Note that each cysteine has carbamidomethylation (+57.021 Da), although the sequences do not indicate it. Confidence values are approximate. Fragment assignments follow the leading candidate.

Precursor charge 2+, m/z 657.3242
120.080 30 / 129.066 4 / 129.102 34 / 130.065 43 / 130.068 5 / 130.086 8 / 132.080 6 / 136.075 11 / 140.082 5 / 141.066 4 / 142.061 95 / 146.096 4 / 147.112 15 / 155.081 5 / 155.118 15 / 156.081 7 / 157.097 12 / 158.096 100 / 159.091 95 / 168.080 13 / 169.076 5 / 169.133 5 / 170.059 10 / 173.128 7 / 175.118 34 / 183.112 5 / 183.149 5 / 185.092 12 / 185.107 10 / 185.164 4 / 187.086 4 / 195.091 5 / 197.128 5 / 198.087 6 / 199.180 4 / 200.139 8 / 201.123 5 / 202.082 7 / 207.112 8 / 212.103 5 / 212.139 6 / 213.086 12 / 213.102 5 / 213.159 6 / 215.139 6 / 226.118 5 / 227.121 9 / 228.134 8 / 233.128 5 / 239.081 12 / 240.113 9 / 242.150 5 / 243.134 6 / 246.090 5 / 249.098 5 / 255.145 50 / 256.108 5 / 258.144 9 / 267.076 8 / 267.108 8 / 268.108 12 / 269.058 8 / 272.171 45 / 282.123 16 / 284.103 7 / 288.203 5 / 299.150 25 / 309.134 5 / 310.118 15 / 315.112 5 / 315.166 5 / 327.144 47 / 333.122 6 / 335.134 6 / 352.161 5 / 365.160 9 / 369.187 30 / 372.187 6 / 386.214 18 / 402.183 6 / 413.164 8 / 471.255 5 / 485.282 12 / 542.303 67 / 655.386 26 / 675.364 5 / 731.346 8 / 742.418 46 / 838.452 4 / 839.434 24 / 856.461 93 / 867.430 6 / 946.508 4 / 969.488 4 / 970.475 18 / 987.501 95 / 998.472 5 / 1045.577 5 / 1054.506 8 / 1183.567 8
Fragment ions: 175.118 y1, 272.171 y2, 386.214 y3, 485.282 y4, 542.303 y5, 655.386 y6, 742.418 y7, 856.461 y8, 987.501 y9, 141.066 b1, 327.144 b2, 255.145 y2-NH3, 369.187 y3-NH3, 838.452 y8-H2O, 839.434 y8-NH3, 969.488 y9-H2O, 970.475 y9-NH3, 309.134 b2-H2O, 310.118 b2-NH3, 299.150 a2, 129.102 internal-GV-CO, 157.097 internal-GV, 173.128 internal-SL-CO, 183.112 internal-SL-H2O, 201.123 internal-SL, 202.082 internal-NS, 212.103 internal-NP, 246.090 internal-MN, 258.144 internal-SLG, 315.112 internal-MNS-H2O, 315.166 internal-NSL, 333.122 internal-MNS, 372.187 internal-NSLG, 159.091 imm W
Best candidate: [+26.0157]-NWMNSLGVNPR (0.75)

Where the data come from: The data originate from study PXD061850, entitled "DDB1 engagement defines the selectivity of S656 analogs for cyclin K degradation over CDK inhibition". The specimen is from Homo sapiens. The study characterises S656, a molecular glue degrader that drives CRL4-dependent degradation of cyclin K, found in a phenotypic screen of primary acute myeloid leukemia specimens. Whole-proteome mass spectrometry compared OCI-AML5 cells treated for 5 hours with 8 µM S656 or DMSO vehicle in biological triplicate. The sample: strain: OCI-AML5; material: cells. Protein cleavage by trypsin. Instrument = Q Exactive HF; fragmentation = HCD.